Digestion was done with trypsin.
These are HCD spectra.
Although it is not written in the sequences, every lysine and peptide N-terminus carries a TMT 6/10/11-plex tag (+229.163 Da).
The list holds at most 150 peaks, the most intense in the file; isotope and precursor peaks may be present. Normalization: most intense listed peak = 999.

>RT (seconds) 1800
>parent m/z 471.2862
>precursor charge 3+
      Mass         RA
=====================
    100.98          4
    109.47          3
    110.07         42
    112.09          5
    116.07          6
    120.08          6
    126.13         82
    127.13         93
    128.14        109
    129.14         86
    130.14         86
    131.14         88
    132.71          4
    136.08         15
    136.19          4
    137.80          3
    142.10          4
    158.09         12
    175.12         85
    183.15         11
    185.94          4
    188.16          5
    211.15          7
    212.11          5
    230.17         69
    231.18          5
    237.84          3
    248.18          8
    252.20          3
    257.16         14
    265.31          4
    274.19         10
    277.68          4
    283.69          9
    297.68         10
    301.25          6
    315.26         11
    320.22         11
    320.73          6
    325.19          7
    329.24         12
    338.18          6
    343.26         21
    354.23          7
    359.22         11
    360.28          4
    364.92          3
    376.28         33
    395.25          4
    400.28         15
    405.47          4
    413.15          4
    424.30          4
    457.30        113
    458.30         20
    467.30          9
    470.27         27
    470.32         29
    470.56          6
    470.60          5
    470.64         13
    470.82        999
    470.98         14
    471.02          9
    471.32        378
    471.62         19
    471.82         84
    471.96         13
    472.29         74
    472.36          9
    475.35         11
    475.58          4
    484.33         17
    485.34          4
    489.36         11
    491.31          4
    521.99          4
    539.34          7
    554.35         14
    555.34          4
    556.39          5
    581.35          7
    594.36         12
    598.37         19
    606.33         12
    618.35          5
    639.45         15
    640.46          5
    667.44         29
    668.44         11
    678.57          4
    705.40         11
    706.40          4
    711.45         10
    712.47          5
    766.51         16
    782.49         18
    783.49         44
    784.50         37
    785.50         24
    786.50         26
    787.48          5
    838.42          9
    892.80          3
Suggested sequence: LNHLVDDK - 0.99
Modified residues: only the fixed ones | Elemental formula: C57[13C]8H108N14[15N]2O18 | Matched intensity: 28% | Cleavages seen: 7 of 7 | Order not shown by the fragments: none
Interpreted peaks: {"110.07": "imm H", "126.13": "reporter", "127.13": "reporter", "128.14": "reporter", "129.14": "reporter", "130.14": "reporter", "131.14": "reporter", "230.17": "cleaved tag", "231.18": "cleaved tag 13C", "297.68": "b3²⁺", "315.26": "a1", "343.26": "b1", "354.23": "b4²⁺", "376.28": "y1", "395.25": "b5-NH3²⁺", "457.30": "b2", "458.30": "b2 13C", "491.31": "y2", "594.36": "b3", "606.33": "y3", "705.40": "y4"}